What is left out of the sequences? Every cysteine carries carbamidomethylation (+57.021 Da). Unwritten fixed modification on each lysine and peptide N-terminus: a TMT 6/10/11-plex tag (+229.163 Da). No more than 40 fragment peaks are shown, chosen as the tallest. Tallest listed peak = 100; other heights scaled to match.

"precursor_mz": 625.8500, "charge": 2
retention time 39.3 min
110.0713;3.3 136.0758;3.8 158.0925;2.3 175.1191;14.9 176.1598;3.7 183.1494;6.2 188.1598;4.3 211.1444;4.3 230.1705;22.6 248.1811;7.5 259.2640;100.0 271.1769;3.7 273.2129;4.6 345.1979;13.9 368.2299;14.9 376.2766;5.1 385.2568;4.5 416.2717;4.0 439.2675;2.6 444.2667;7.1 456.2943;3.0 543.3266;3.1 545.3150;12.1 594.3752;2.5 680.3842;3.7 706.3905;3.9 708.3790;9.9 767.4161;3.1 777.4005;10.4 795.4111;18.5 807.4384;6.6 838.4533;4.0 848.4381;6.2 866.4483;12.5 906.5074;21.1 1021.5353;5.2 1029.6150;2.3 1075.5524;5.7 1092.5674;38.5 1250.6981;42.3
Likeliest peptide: DVTYSAPLR
Reliability: firm
Not ruled out: nothing close
Mods: only the fixed ones | Chemical formula: C53[13C]4H92N13[15N]O17 | Mass error: -1.2 ppm | Matched intensity: 57% | Backbone bonds with an ion: 7 of 8 | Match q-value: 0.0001 | Species: Bacillus subtilis
Peak assignments: 1250.70 prec, 230.17 intact tag, 906.51 y8, 795.41 b5, 175.12 y1, 368.23 y3-NH3, 345.20 b1, 866.45 b6, 545.32 b3, 777.40 b5-H2O, 708.38 b4, 444.27 b2, 807.44 y7, 848.44 b6-H2O, 385.26 y3, 416.27 a2, 838.45 a6, 706.39 y6, 136.08 imm(Y), 271.18 y2-NH3, 680.38 a4, 767.42 a5, 543.33 y5, 456.29 y4, 439.27 y4-NH3, 158.09 y1-NH3

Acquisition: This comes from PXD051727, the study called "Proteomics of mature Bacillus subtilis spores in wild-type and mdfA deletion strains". Sampled organism(s): Bacillus subtilis PY79. Recorded for this sample: strain: PY79; material: mature spores; extract: high pH reversed-phase peptide fraction; fraction: 4. Peptides were generated by digestion with trypsin. The instrument in this experiment was Orbitrap Fusion.